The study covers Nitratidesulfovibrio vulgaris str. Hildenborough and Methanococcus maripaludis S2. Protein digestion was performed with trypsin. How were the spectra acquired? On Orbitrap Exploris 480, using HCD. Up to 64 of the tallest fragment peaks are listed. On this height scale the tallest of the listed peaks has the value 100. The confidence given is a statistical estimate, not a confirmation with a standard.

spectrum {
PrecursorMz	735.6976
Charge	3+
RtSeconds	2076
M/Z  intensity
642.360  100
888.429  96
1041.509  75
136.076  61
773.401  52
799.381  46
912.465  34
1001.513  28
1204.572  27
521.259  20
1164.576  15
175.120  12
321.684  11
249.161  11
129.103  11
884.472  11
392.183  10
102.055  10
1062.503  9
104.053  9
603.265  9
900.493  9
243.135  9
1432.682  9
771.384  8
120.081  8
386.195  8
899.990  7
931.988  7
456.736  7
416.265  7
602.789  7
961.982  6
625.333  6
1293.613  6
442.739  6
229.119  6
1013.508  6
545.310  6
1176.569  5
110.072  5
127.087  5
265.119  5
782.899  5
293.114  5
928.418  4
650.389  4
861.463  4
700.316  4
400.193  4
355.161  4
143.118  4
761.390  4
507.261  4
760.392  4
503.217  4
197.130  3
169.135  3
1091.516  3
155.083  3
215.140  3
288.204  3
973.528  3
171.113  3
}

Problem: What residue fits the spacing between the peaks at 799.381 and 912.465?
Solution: Gap: 113.084 | Match: leucine or isoleucine (L/I) | Residue mass: 113.084

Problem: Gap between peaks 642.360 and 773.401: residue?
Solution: Gap: 131.041 | Match: methionine (M) | Residue mass: 131.040

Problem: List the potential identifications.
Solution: AMDREPVIEYIDMPEQLR
Confidence in the match: 0.99

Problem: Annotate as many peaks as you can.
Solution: y5 at 642.360, y7 at 888.429, b9 at 1041.509, imm. Y at 136.076, y6 at 773.401, b7 at 799.381, b8 at 912.465, y8 at 1001.513, b10 at 1204.572, b9 2+ at 521.259, y9 at 1164.576, y1 at 175.120, y5 2+ at 321.684, a8 at 884.472, internal-YID at 392.183, imm. E at 102.055, imm. M at 104.053, internal-IE at 243.135, b12 at 1432.682, a7 at 771.384, b8 2+ at 456.736, y3 at 416.265, b10 2+ at 602.789, y5-NH3 at 625.333, y10 at 1293.613, internal-ID at 229.119, a9 at 1013.508, y4 at 545.310, internal-EY-CO at 265.119, internal-EY at 293.114, b6 at 700.316, b7 2+ at 400.193, internal-PEQ at 355.161, internal-PV at 197.130, internal-PV-CO at 169.135, internal-IE-CO at 215.140, y2 at 288.204

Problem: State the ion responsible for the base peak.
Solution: The peak at m/z 642.360 belongs to y5, i.e. the last 5 residues (PEQLR), charge 1+.